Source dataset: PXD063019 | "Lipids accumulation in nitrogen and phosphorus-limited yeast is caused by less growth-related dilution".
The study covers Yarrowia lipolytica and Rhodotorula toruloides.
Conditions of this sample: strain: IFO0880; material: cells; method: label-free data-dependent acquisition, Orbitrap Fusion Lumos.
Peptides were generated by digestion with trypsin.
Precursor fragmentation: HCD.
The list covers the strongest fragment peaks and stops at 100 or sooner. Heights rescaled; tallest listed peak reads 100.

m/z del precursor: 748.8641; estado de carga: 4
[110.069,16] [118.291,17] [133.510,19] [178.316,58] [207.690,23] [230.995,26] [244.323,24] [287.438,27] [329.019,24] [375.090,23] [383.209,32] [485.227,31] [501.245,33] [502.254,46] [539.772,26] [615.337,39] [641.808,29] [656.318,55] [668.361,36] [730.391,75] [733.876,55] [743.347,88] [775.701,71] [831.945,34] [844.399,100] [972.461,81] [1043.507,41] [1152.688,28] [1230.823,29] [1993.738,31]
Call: APEGISLPPPPHSDAPVTGEAGATSGSAHER
How sure: tentative, 60%
Measured neutral mass: 2991.427 Da
Interpreted peaks:
110.069	immonium H
656.318	y6
668.361	b7
733.876	b15(2+)
743.347	y7
775.701	y24(3+)
831.945	b17(2+)
844.399	y8
972.461	y10
1043.507	y11